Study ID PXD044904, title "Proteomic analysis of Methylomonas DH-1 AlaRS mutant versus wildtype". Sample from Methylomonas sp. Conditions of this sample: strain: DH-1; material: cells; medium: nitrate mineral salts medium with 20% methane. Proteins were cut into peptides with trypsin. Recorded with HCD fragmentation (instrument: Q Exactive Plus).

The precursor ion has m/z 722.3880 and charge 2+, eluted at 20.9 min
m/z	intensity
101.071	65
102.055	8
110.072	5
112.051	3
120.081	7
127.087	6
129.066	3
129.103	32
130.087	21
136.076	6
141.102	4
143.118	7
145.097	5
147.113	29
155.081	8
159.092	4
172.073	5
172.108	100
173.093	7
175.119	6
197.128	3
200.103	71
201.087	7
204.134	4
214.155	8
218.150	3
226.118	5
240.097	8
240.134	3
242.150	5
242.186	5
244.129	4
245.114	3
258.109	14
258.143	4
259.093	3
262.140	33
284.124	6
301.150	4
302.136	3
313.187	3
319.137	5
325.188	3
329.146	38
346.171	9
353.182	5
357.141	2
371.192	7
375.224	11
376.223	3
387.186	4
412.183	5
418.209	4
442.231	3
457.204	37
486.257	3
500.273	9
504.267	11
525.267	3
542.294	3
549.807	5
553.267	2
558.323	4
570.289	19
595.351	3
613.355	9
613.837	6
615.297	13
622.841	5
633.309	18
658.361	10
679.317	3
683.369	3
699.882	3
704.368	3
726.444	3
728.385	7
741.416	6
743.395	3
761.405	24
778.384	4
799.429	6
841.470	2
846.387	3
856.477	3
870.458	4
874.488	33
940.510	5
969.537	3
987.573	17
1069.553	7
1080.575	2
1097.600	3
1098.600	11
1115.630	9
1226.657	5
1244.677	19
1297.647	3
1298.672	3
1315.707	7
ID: (+57.02)-AAEQILKEEIDK
Certainty: fairly confident, 90%
Mods: carbamidomethylation on the N-terminus; Molecular formula: C62H106N16O23; Monoisotopic mass: 1442.7617 Da; Explained intensity: 80%; Precursor neutral mass: 1442.761 Da
Ion assignments: 101.071 a1 | 102.055 E immonium | 129.066 b1 | 129.103 y1-H2O | 130.087 y1-NH3 | 147.113 y1 | 172.108 a2 | 173.093 AE-CO internal | 200.103 b2 | 201.087 AE internal | 214.155 QI-CO internal | 240.097 EQ-H2O internal | 240.134 KE-H2O internal | 242.150 QI internal | 242.186 LK internal | 244.129 y2-H2O | 245.114 y2-NH3 | 258.109 EQ internal | 258.143 KE internal | 259.093 EE internal | 262.140 y2 | 301.150 a3 | 329.146 b3 | 353.182 EQI-H2O internal | 371.192 EQI internal | 375.224 y3 | 387.186 KEE internal | 442.231 AEQI internal | 457.204 b4 | 486.257 y4-H2O | 500.273 LKEE internal | 504.267 y4 | 542.294 a5 | 549.807 y9-NH3++ | 553.267 b5-NH3 | 558.323 y9++ | 570.289 b5 | 613.837 y10-H2O++ | 615.297 y5-H2O | 622.841 y10++ | 633.309 y5 | 658.361 y11++ | 683.369 b6 | 743.395 y6-H2O | 761.405 y6 | 856.477 y7-H2O | 874.488 y7 | 940.510 b8 | 987.573 y8 | 1069.553 b9 | 1098.600 y9-NH3 | 1115.630 y9 | 1226.657 y10-H2O | 1244.677 y10 | 1315.707 y11